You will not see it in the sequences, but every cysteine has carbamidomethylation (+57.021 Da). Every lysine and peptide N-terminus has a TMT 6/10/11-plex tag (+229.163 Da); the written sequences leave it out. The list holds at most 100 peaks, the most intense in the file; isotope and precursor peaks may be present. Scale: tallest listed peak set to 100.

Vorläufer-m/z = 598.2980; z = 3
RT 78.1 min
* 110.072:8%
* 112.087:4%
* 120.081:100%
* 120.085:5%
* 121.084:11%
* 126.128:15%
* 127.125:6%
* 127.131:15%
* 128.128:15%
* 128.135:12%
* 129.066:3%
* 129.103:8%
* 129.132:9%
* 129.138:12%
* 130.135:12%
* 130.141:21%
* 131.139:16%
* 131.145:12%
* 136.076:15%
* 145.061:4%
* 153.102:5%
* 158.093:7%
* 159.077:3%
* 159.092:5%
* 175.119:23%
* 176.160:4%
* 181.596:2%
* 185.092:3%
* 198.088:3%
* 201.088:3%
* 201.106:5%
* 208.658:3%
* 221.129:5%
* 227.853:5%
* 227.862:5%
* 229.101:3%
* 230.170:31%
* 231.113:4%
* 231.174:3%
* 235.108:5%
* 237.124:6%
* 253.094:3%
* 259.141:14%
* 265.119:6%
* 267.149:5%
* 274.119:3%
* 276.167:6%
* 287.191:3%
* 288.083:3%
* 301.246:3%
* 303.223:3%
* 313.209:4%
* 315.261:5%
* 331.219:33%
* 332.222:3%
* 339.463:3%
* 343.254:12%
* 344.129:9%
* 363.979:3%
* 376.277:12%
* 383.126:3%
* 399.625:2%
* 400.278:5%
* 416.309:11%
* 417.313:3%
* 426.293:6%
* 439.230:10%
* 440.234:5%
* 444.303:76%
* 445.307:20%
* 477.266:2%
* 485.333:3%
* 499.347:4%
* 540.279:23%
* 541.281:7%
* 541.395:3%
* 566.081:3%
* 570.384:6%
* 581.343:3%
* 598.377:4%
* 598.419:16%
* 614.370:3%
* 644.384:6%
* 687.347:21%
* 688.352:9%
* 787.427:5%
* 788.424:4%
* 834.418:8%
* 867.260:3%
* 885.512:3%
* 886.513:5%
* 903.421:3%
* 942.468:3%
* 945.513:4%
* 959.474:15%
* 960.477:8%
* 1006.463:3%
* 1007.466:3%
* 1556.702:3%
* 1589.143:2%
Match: TIPMDGDFFTYTR
Confidence in the match: 99%
Mods: only the fixed ones
Chemical formula: C79[13C]4H122N17[15N]O24S
Calculated monoisotopic mass: 1791.8705 Da
Precursor error: +1.0 ppm
Bonds covered: 9 of 12
Peaks accounted for: y1 at 175.12, y2 at 276.17, y3 at 439.23, y4 at 540.28, y5 at 687.35, y6 at 834.42, y8 at 1006.46, b1 at 331.22, b2 at 444.30, b5 at 787.43, b7 at 959.47, y1-NH3 at 158.09, y2-NH3 at 259.14, b2-H2O at 426.29, a1 at 303.22, a2 at 416.31, internal PM-CO at 201.11, internal PM at 229.10, internal TY-CO at 237.12, internal TY at 265.12, internal DGD at 288.08, internal PMD at 344.13, imm(R-NH3) at 112.09, imm(F) at 120.08, imm(Y) at 136.08, intact tag at 230.17, reporter at 126.13, reporter at 127.13, reporter at 127.13, reporter at 128.13, reporter at 128.14, reporter at 129.13, reporter at 129.14, reporter at 130.14, reporter at 130.14, reporter at 131.14, reporter at 131.15, imm(F) M+1 at 121.08, intact tag M+1 at 231.17, b1 M+1 at 332.22, a2 M+1 at 417.31, y3 M+1 at 440.23, b2 M+1 at 445.31, y4 M+1 at 541.28, y5 M+1 at 688.35, b5 M+1 at 788.42, b7 M+1 at 960.48, y8 M+1 at 1007.47

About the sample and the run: Derived from Drosophila melanogaster. Conditions of this sample: extract: iPOND streptavidin pull-down of EdU-labelled nascent chromatin; multiplexed conditions: EdU pulse and thymidine chase replicates. The proteins were cleaved with trypsin. Dissociation method: HCD.